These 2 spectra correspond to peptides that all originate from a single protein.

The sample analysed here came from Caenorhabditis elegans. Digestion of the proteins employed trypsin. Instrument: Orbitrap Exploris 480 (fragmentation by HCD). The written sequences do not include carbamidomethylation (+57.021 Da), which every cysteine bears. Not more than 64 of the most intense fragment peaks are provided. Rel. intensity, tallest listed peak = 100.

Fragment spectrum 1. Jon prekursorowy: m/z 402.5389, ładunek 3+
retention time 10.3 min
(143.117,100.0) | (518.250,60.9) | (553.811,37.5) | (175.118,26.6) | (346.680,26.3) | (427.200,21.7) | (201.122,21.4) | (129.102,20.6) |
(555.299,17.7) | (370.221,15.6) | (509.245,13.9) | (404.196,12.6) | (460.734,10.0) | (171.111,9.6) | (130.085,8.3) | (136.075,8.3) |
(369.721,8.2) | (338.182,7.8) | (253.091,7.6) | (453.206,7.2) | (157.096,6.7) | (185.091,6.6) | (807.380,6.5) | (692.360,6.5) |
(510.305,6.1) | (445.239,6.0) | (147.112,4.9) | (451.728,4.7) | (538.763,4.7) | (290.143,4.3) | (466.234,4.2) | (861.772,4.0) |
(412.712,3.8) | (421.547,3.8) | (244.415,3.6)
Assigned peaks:
175.118: y1
290.143: y2
427.200: y3
555.299: y4
692.360: y5
346.680: y5 2+
807.380: y6
404.196: y6 2+
460.734: y7 2+
518.250: y8 2+
171.111: b2
451.728: y7-H2O 2+
509.245: y8-H2O 2+
143.117: a2
253.091: internal N[Deamidated]H
Ranked matches:
1) GIDIN[Deamidated]HKHDR (0.99)

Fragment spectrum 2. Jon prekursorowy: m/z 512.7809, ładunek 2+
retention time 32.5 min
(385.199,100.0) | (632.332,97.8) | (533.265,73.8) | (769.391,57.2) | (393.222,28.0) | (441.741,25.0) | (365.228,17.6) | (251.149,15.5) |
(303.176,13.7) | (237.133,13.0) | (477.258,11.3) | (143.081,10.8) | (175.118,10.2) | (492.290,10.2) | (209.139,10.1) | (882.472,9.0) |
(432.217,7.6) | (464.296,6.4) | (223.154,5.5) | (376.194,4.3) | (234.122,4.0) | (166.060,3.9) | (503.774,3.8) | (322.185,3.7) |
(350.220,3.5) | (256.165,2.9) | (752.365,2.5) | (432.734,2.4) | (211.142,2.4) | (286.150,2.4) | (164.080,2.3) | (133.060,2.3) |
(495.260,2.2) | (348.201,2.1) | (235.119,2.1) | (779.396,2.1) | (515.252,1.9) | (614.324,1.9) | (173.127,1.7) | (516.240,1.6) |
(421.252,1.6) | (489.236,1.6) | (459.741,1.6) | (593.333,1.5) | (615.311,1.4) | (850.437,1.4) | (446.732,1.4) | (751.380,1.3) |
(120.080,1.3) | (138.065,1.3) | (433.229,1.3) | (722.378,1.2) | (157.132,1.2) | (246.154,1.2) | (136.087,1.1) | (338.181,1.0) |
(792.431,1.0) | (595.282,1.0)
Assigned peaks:
175.118: y1
246.154: y2
303.176: y3
432.217: y4
533.265: y5
632.332: y6
769.391: y7
385.199: y7 2+
882.472: y8
441.741: y8 2+
477.258: y9 2+
143.081: b2
256.165: b3
393.222: b4
492.290: b5
593.333: b6
722.378: b7
779.396: b8
850.437: b9
286.150: y3-NH3
515.252: y5-H2O
516.240: y5-NH3
614.324: y6-H2O
615.311: y6-NH3
751.380: y7-H2O
752.365: y7-NH3
376.194: y7-H2O 2+
432.734: y8-H2O 2+
433.229: y8-NH3 2+
365.228: a4
464.296: a5
503.774: precursor-H2O 2+
209.139: internal HV-CO
223.154: internal LH-CO
237.133: internal HV
251.149: internal LH
322.185: internal ALH
338.181: internal HVT
421.252: internal ALHV
Ranked matches:
1) AALHVTEGAR (0.99)

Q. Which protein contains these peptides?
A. Large ribosomal subunit protein eL18 (rpl-18, O45946).

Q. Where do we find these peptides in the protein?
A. GIDINHKHDR (2-11), AALHVTEGAR (101-110).

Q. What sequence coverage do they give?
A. Covered: 20 of 188 residues = 11%.